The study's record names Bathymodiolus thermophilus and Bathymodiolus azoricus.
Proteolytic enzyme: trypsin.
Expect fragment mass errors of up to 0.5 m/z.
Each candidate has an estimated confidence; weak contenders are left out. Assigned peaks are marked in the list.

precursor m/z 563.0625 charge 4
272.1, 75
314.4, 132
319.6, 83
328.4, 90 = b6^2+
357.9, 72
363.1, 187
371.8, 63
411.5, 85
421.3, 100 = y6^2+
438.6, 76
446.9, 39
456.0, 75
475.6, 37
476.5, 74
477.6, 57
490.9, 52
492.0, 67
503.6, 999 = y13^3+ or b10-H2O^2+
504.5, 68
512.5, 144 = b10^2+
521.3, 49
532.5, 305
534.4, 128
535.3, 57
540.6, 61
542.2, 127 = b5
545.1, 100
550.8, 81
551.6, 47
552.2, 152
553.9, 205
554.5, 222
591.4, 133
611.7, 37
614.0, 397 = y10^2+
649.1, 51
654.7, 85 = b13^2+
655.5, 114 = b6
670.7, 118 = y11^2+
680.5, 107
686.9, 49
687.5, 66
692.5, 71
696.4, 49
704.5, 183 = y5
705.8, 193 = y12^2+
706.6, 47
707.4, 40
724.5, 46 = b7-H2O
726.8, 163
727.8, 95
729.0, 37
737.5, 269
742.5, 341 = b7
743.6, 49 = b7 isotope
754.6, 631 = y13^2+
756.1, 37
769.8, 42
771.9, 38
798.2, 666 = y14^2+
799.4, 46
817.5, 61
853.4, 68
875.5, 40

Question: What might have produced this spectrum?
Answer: IRGNTLSPALGQVTHFPVWR
Reliability: high
Other candidates: n/a

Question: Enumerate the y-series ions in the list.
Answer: y5, y6, y10, y11, y12, y13 and y14.

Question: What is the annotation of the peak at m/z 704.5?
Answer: m/z 704.5 is due to y5, that is, the last 5 residues (FPVWR), charge 1+.

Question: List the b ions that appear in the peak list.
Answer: b5, b6, b7, b10 and b13.